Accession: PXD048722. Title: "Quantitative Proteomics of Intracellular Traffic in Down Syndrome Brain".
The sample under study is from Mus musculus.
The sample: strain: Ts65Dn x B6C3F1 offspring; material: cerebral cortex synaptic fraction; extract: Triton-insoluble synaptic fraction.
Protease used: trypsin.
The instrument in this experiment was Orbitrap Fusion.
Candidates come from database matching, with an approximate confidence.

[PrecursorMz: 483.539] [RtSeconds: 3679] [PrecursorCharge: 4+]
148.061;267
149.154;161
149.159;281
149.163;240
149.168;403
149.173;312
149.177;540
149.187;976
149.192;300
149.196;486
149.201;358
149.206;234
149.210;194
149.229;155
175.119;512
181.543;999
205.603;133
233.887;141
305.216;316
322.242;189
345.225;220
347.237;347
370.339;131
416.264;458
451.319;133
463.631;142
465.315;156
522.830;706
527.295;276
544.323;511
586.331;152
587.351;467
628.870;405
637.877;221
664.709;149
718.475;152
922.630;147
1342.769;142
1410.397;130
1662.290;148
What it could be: {"LRQVK(+304.21)DETLQAAVR": 0.99}
PTMs: a TMTpro tag on K5
Formula: C77[13C]7H148N24[15N]2O25
Monoisotopic mass: 1930.1284 Da
Explained intensity: 34%
Bonds covered: 8 of 13
Protein match: Calcium-independent phospholipase A2-gamma (Pnpla8, Q8K1N1)
Location: 406-419
Species: Mus musculus
Observed mass: 1930.127 Da
Residues whose order the peaks leave open: L1-K5, A12-V13
Ions assigned:
* 175.12 = y1
* 305.22 = tag ion
* 345.23 = y3
* 416.26 = y4
* 465.32 = b5++
* 522.83 = b6++
* 527.30 = y5-NH3
* 544.32 = y5
* 587.35 = b7++
* 628.87 = b8-H2O++
* 637.88 = b8++